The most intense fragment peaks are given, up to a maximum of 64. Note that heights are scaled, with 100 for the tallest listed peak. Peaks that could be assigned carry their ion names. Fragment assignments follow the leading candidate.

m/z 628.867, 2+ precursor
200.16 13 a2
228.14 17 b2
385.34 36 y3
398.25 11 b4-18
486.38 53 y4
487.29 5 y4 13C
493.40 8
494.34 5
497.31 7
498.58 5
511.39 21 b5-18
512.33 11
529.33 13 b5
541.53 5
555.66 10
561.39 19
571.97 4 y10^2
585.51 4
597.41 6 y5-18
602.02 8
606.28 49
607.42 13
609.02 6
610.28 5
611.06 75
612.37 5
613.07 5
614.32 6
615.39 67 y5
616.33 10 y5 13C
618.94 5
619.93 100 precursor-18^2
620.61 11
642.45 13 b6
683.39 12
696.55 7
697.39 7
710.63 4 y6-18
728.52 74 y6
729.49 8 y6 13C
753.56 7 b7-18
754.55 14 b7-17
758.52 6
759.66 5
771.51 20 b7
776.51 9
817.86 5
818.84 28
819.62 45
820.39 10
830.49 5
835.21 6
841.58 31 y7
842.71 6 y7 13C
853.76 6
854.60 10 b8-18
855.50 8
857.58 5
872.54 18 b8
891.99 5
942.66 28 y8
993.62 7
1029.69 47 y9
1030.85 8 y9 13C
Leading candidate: NLSTLLETPIR
Probability: 0.99
Calculated monoisotopic mass: 1255.7136 Da
Intensity explained: 60%
Cleavages seen: 8 of 10
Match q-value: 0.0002
Protein: Ferritin (BAE27_00160, A0A1E7YYE3)
Location: 249-259
Observed mass: 1255.719 Da
Residues whose order the peaks leave open: P9-R11

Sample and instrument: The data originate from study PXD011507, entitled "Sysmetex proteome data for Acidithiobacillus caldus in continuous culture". The sample is from Acidithiobacillus caldus. Sample details: strain: DSM 8584; genome: GCF_000175575.2; setting: axenic continuous culture, 38 °C; medium: Mackintosh basal salt medium with 5 mM potassium tetrathionate, pH 2.0. Enzyme used for proteolysis: trypsin. Recorded with CID fragmentation (instrument: LTQ Orbitrap Elite). Low-resolution MS/MS; allow 0.5 m/z on fragment masses.